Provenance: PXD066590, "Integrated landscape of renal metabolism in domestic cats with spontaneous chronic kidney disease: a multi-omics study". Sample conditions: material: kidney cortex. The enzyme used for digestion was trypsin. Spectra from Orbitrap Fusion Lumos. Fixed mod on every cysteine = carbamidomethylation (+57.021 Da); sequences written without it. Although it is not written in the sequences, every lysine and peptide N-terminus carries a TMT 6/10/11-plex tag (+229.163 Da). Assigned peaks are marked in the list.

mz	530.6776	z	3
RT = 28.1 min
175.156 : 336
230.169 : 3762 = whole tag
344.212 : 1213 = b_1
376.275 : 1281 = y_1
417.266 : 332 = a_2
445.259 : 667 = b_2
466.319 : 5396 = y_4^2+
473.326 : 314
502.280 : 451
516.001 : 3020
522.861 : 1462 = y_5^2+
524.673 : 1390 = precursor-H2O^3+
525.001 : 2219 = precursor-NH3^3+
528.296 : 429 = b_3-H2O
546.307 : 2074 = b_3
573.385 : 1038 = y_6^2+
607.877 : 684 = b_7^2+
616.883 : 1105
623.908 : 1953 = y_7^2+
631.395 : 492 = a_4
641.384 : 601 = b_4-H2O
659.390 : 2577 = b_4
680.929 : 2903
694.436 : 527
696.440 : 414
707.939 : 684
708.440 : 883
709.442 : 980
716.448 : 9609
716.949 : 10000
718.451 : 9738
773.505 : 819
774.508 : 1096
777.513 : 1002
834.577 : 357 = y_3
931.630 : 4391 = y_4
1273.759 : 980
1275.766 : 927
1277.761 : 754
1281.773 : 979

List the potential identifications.
NTTIPTKK
Match probability: 99%
Next best: none close